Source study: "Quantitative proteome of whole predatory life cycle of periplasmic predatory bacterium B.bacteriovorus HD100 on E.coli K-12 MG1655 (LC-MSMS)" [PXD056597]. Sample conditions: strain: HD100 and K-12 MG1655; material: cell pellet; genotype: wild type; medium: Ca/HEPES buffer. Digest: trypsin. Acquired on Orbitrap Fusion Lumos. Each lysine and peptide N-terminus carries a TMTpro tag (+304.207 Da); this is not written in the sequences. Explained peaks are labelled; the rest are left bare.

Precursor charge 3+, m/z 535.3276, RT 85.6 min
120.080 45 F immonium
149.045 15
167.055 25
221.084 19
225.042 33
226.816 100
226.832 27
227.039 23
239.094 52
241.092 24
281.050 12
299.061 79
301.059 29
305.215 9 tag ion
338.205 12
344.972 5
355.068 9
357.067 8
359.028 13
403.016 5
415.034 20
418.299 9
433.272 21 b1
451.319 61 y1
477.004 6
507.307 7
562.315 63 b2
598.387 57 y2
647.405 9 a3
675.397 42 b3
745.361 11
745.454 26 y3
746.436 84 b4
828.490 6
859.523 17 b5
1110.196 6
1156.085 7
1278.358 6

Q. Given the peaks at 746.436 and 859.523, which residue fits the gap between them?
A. Taking the difference yields 113.087, in agreement with leucine or isoleucine (L/I), residue mass 113.084.

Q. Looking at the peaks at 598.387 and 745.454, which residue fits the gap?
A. That is a gap of 147.067, so it matches phenylalanine (F) (residue mass 147.068).

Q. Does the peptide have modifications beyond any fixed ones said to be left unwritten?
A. No modification to report.

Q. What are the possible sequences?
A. QEIAIFFK
ID confidence: very high

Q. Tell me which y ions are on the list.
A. y1, y2 and y3.

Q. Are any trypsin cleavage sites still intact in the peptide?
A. The peptide contains none.

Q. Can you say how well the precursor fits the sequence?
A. theoretical_mz=535.3283; error=-1.3 ppm.

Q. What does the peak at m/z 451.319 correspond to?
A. Assignment for m/z 451.319: y1, i.e. the last residue (K), charge 1+.